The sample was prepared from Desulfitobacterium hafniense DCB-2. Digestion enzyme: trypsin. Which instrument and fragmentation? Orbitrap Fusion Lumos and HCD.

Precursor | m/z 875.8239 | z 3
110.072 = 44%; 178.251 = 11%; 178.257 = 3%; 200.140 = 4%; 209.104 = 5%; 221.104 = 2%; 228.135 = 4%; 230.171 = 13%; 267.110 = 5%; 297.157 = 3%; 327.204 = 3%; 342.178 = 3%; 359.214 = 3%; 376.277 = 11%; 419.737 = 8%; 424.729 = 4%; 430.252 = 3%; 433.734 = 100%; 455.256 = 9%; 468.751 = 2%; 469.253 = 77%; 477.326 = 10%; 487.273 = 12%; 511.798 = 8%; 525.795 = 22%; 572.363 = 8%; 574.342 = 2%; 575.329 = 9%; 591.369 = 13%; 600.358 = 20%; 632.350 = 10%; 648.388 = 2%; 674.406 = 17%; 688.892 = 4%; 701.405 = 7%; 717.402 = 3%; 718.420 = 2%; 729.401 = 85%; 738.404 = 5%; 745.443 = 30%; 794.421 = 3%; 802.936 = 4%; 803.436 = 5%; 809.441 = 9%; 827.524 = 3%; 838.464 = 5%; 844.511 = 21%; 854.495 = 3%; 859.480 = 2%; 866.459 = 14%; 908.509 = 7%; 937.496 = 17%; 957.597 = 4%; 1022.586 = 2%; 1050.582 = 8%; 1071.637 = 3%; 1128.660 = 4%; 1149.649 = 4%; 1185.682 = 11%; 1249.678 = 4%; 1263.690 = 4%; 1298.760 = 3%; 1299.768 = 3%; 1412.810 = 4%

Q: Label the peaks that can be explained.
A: y1 = 376.277, y2 = 477.326, y3 = 591.369, y4 = 738.404, y5 = 809.441, y6 = 908.509, y10 = 1249.678, b1 = 359.214, b2 = 430.252, b3 = 487.273, b4 = 600.358, b5 = 729.401, b6 = 866.459, b6(2+) = 433.734, b7 = 937.496, b7(2+) = 469.253, b8 = 1050.582, b8(2+) = 525.795, b9 = 1149.649, b9(2+) = 575.329, b10 = 1263.690, b10(2+) = 632.350, b11(2+) = 688.892, b12(2+) = 717.402, b14(2+) = 802.936, b15(2+) = 859.480, y3-NH3 = 574.342, y4-CH4SO = 674.406, y5-CH4SO = 745.443, y6-CH4SO = 844.511, y7-CH4SO = 957.597, y8-CH4SO = 1071.637, y9-CH4SO = 1128.660, y10-CH4SO = 1185.682, y11-CH4SO = 1298.760, y12-CH4SO = 1412.810, b6-H2O(2+) = 424.729, b14-NH3(2+) = 794.421, a4 = 572.363, a5 = 701.405, a6 = 838.464, a8 = 1022.586, precursor-CH4SO(3+) = 854.495, internal NL-CO = 200.140, internal HA = 209.104, internal NL = 228.135, internal EH = 267.110, internal IVN = 327.204, internal NLGG = 342.178, Imm-H = 110.072, cleaved tag = 230.171, b14(2+)+i = 803.436, y11-CH4SO+i = 1299.768

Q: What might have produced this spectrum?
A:
  [TMT6plex]-EAGIEHAIVNLGGNIVAM[Oxidation]NTK[TMT6plex], confident